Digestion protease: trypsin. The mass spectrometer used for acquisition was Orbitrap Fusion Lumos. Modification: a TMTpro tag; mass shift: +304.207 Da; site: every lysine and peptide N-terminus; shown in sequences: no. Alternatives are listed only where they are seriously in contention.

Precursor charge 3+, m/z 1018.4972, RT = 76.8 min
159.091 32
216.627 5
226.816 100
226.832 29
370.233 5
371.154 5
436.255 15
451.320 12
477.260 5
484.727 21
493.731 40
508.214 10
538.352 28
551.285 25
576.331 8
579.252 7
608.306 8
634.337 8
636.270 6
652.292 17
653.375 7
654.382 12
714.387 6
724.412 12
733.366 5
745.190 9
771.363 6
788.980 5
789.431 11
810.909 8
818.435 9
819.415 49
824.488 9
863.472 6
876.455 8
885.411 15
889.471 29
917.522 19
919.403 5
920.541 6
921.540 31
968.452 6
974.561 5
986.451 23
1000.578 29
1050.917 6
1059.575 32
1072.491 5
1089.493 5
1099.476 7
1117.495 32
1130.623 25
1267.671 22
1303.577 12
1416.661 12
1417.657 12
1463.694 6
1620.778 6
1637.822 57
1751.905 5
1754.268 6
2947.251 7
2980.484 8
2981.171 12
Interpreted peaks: 818.435 (y7+), 889.471 (y8+), 1059.575 (y10+), 1130.623 (y11+), 1267.671 (y12+), 634.337 (y12++), 1637.822 (y16+), 819.415 (y16++), 436.255 (b1+), 551.285 (b2+), 608.306 (b3+), 771.363 (b4+), 885.411 (b5+), 986.451 (b6+), 1117.495 (b7+), 1303.577 (b8+), 1416.661 (b9+), 733.366 (y14-H2O++), 1620.778 (y16-NH3+), 810.909 (y16-NH3++), 968.452 (b6-H2O+), 1099.476 (b7-H2O+), 371.154 (int(PGTD)), 508.214 (int(PGTDH)), 579.252 (int(PGTDHA)), 159.091 (immonium W), 1417.657 (b9+ isotope)
Top candidate: MN(deam)GYNTMWLPGTDHAGIATQSVVER - 0.99
PTMs: deamidation on N2 | Molecular formula: C126[13C]7H206N34[15N]2O42S2 | Precursor error: -0.3 ppm | Bonds covered: 14 of 24 | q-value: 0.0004 | Measured neutral mass: 3052.470 Da | Order not shown by the fragments: P10-D13, G16-I17, T19-R25